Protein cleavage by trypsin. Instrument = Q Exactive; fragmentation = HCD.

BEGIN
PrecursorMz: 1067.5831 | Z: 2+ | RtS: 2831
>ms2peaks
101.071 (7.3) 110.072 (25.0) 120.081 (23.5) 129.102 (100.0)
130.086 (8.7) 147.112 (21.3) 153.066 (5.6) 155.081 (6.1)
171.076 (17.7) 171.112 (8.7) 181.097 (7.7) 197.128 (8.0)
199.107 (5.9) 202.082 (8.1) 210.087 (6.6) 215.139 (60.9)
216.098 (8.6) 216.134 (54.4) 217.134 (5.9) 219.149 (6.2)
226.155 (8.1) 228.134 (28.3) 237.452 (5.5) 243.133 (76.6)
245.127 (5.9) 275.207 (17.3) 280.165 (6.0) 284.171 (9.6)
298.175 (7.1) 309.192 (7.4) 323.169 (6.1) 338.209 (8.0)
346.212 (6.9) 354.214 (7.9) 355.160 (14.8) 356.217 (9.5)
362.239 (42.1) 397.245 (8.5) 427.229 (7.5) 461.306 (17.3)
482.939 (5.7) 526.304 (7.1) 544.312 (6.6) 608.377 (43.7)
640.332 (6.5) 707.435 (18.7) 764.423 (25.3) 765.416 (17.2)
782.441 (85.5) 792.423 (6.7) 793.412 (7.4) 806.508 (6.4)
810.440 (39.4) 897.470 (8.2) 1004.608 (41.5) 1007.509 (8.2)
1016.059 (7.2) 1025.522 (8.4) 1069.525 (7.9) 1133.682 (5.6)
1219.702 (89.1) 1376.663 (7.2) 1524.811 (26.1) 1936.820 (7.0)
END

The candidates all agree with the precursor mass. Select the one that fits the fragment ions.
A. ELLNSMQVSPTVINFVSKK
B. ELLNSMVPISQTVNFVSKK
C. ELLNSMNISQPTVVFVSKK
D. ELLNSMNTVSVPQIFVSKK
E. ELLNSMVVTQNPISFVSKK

Option C: ELLNSMNISQPTVVFVSKK.

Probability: 99%
Fragment ions:
147.112: y1
275.207: y2
362.239: y3
461.306: y4
608.377: y5
806.508: y7
1004.608: y9
1219.702: y11
243.133: b2
356.217: b3
129.102: y1-H2O
130.086: y1-NH3
338.209: b3-H2O
215.139: a2
171.112: internal PT-CO
181.097: internal PT-H2O
199.107: internal PT
202.082: internal NS
216.098: internal SQ
216.134: internal SK
228.134: internal LN
280.165: internal PTV-H2O
298.175: internal PTV
346.212: internal VVF
397.245: internal PTVV
544.312: internal PTVVF
101.071: Q immonium
120.081: F immonium